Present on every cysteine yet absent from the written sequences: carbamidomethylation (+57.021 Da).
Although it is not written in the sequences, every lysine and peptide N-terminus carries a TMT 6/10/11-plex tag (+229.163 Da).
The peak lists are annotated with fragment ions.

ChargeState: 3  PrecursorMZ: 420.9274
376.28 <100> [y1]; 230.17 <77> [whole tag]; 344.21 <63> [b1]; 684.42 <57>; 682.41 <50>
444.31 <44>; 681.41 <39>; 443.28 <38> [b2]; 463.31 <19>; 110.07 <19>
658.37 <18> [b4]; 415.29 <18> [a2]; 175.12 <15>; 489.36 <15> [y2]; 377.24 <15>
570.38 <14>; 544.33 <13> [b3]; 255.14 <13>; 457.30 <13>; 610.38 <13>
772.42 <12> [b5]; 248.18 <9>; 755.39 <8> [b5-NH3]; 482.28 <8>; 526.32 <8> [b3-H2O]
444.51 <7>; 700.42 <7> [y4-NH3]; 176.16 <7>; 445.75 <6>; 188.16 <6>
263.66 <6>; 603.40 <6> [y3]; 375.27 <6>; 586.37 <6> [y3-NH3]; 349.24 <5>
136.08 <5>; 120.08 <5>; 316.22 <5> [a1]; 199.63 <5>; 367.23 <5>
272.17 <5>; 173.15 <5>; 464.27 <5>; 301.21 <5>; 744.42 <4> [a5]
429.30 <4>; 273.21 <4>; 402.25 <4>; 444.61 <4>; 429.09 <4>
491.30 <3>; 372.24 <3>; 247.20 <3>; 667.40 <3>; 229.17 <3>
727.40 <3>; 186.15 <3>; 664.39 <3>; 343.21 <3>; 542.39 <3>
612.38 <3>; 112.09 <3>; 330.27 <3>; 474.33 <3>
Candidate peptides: {"NVTNNLK": 0.99}
Mods: only the fixed ones | Precursor error: +0.0 ppm | Intensity explained: 46% | Backbone bonds with an ion: 6 of 6 | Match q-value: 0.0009 | Measured neutral mass: 1259.760 Da

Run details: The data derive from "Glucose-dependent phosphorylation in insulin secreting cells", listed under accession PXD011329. Material from Rattus norvegicus was analysed. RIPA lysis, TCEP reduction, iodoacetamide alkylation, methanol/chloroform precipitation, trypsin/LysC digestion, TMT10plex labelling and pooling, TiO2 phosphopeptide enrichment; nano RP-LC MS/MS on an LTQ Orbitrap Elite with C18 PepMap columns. Sample details: strain: INS-1E; material: cell lysate; medium: Krebs-Ringer bicarbonate HEPES buffer; multiplexed conditions: high glucose 16.7 mM and low glucose 2.5 mM at 5, 30 and 60 min. Proteolytic enzyme: trypsin. Mass spectrometer used: LTQ Orbitrap Elite.